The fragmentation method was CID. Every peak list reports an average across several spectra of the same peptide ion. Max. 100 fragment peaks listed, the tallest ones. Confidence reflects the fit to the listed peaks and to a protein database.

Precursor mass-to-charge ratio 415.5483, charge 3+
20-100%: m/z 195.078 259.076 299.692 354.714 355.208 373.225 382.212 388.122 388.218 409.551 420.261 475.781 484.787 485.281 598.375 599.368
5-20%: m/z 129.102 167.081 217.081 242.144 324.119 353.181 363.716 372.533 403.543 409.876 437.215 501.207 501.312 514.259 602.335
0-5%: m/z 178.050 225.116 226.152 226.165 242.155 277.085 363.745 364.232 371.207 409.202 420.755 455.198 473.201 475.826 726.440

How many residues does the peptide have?
10 residues.

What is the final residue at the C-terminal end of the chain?
Arginine (R).

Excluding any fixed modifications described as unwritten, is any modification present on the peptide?
Yes. On the peptide: oxidation on M2.

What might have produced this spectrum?
EM[Oxidation]ELQPKPTR - 99%

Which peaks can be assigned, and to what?
242.155 y_4-18^2
259.076 b_2-18
277.085 b_2
299.692 y_5^2
354.714 y_6-18^2
355.208 y_3-18
363.716 y_6^2
372.533 y_9^3
373.225 y_3
388.122 b_3-18
409.551 precursor-18^3
409.876 precursor-17^3
420.261 y_7^2
475.781 y_8-18^2
484.787 y_8^2
485.281 y_8^2 iso1
501.207 b_4-18
501.312 y_4
598.375 y_5
726.440 y_6